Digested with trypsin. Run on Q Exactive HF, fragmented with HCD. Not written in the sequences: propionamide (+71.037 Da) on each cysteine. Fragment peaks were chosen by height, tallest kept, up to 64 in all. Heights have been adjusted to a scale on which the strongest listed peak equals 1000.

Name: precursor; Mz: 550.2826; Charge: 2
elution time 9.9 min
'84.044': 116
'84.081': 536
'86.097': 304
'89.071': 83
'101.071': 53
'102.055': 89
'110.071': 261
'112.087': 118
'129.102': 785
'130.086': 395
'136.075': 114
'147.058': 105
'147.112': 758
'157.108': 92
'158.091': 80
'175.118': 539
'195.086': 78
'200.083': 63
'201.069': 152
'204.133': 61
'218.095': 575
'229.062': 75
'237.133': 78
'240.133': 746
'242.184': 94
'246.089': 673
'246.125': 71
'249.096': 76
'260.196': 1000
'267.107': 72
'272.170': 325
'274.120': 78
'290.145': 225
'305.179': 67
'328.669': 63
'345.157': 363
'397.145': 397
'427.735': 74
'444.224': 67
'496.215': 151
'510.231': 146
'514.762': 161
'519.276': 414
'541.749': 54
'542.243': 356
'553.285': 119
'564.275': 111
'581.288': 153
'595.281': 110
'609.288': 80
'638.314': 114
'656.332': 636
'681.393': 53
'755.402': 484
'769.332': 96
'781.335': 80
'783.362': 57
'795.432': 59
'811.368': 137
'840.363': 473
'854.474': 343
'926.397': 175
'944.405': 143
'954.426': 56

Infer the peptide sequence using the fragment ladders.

Taking the precursor at m/z 550.2826 with its charge of 2+, we get a neutral mass of 1098.551 Da.

Starting from water plus a proton (19.018), the y series reads from the C-terminus:
y1 147.112: +128.094 = K
y2 260.196: +113.084 = L/I
y 519.276: +259.080 = a mass that would fit M + Q
y 656.332: +137.056 = H
y 755.402: +99.070 = V
y 854.474: +99.072 = V
MH+ - last y ion: 245.08 = a mass that would fit A + C(+71.04), or M + N

b ladder (N-terminus first), start = proton (1.007):
b2 246.089: +245.082 = a mass that would fit A + C(+71.04), or M + N
b3 345.157: +99.068 = V
b4 444.224: +99.067 = V
b5 581.288: +137.064 = H
b6 638.314: +57.026 = G
b8 840.363: +202.049 = a mass that would fit D + S
Remaining mass between the last b ion and MH+ - H2O: 241.18 = a mass that would fit K + L/I

The steps fix <245.082>VVHG<202.049>LK, where a mass stands for residues that they leave open. Mass does not tell L from I, so L stands for either.

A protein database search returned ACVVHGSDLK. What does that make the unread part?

AC[Propionamide] weighs 245.083, for the gap of 245.082.
SD weighs 202.059, for the gap of 202.049.
Calculated mass 1098.549 Da; observed 1098.551 Da.

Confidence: 99%
Identified fragments: 260.196 (y(2)), 129.102 (y(1)-H2O), 147.112 (y(1)), 246.089 (b(2)), 656.332 (y(6)), 218.095 (a(2)), 84.081 (K-NH3 immonium), 755.402 (y(7)), 840.363 (b(8)), 519.276 (y(5)), 397.145 (internal HGSD), 130.086 (y(1)-NH3), 345.157 (b(3)), 854.474 (y(8)), 86.097 (L/I immonium), 110.071 (H immonium), 514.762 (y(9)^2), 581.288 (b(5)), 553.285 (a(5)), 638.314 (b(6)), 242.184 (y(2)-H2O), 195.086 (internal HG), 237.133 (internal VH), 274.120 (internal CV), 427.735 (y(8)^2), 246.125 (internal CV-CO), 444.224 (b(4)), 328.669 (y(6)^2)